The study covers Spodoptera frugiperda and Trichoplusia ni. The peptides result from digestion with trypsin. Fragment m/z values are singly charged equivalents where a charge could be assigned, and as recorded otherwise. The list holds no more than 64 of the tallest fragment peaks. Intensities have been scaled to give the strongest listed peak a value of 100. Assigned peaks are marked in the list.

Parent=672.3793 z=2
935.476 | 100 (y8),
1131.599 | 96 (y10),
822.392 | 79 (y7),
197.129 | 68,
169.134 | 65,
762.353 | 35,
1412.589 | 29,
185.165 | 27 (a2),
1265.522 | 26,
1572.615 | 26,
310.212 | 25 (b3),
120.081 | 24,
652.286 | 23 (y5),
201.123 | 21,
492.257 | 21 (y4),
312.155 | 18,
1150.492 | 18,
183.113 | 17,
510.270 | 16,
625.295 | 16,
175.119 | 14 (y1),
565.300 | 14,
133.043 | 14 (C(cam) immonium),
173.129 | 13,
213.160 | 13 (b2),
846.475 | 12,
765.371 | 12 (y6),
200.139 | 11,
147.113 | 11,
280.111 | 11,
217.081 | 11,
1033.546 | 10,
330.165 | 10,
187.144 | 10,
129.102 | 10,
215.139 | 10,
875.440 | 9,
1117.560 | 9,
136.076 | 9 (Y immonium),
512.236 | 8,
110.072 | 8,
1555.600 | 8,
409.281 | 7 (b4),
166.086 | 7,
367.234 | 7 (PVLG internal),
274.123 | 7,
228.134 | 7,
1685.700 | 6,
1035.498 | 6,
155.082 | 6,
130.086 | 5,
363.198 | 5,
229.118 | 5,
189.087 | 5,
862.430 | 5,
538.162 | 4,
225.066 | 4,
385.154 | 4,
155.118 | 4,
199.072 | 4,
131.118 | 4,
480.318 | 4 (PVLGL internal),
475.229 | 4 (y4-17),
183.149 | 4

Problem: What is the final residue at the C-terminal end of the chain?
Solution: R, arginine.

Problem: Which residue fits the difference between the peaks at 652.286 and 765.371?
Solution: The residue matching the gap of 113.085 is leucine or isoleucine (L/I), residue mass 113.084.

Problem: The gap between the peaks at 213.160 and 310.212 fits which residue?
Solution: Difference 97.052, in line with proline (P) (residue mass 97.053).

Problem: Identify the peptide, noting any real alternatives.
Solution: VLPVLGLC[+57.0215]PGYR (0.99)

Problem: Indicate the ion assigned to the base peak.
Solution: The ion observed at m/z 935.476 is y8. It represents the last 8 residues (LGLCPGYR), charge 1+.

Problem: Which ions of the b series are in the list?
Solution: b2, b3 and b4.

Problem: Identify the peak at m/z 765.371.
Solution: That's y6 at m/z 765.371, in other words the last 6 residues (LCPGYR), charge 1+.

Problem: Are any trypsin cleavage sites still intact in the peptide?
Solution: No missed sites.